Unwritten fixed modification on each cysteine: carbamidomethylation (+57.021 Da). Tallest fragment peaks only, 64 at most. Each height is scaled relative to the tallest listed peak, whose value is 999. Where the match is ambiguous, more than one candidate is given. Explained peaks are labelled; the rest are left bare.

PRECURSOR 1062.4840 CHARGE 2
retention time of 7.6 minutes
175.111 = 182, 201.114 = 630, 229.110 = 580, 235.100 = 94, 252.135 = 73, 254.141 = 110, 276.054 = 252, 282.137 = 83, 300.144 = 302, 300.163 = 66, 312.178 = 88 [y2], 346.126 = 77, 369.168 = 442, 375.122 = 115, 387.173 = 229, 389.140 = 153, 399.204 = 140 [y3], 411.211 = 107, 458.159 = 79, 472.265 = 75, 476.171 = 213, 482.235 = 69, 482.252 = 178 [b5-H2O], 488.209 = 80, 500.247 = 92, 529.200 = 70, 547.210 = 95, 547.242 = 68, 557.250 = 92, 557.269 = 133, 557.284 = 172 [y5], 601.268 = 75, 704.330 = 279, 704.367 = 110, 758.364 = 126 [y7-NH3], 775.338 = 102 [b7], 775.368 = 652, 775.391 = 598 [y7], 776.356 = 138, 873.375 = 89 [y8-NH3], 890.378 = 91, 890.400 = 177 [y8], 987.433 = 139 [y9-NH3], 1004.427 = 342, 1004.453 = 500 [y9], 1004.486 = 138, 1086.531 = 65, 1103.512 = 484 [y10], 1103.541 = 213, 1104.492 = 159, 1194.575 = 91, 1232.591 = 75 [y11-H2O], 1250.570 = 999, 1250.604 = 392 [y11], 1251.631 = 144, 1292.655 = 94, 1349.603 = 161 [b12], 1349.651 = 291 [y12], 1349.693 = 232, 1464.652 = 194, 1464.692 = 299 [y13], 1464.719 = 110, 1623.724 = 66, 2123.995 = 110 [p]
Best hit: DLASLCDVFVNDAFGTSHR
Posterior probability: 0.95
PTMs: only the fixed ones
Mass error: -9.8 ppm
Explained intensity: 32%
Bond coverage: 10 of 18
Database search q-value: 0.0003
Species: Helicobacter pylori

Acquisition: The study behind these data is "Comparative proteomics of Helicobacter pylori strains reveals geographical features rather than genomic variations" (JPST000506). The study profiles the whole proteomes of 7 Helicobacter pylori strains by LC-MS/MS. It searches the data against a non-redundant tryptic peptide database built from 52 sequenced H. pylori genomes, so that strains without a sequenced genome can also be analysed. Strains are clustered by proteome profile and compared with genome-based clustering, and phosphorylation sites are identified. Experimental condition: organism: Helicobacter pylori. Digestion of the proteins employed trypsin.